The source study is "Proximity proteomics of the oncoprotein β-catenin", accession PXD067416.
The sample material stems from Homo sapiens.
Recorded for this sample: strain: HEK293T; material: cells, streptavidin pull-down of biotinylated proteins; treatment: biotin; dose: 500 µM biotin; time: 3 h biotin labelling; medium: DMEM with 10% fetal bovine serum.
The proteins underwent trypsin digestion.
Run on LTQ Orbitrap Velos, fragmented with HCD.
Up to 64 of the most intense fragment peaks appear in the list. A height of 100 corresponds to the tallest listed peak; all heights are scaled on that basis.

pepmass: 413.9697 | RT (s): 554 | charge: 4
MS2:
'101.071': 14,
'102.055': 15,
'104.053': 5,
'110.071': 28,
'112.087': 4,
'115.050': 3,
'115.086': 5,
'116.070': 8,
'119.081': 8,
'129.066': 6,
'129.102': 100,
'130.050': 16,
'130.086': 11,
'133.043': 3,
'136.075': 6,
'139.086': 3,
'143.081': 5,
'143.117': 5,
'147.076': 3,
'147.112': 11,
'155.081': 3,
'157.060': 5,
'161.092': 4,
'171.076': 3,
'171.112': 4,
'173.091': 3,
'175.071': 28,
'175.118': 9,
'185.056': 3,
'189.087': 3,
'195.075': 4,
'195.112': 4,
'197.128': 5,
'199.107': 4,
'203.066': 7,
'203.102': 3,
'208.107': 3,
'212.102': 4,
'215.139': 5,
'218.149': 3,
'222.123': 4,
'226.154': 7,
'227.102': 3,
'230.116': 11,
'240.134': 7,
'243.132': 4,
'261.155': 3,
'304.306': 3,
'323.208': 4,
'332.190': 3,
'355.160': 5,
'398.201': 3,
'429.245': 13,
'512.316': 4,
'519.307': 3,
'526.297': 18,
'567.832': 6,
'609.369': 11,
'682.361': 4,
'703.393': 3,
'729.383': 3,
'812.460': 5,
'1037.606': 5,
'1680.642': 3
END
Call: DSSTQPPKSAKPPAGGK 0.99
PTMs: none
Formula: C70H117N21O25
Error: -2.0 ppm
Explained intensity: 50%
Protein match: Zinc finger CCCH domain-containing protein 18 (ZC3H18, Q86VM9)
Protein's organism: Homo sapiens
Observed mass: 1651.850 Da
Residues whose order the peaks leave open: D1-S2, S3-Q5, P7-K8, S9-K11
Assigned peaks:
129.102 y1-H2O
175.071 a2
526.297 y6
101.071 immonium Q
429.245 y5
147.112 y1
130.086 y1-NH3
609.369 PPKSAK internal
203.066 b2
567.832 y12++
1037.606 y11
812.460 y9
512.316 PKSAK internal
323.208 PPK internal
332.190 y4
261.155 y3
519.307 y11++
185.056 b2-H2O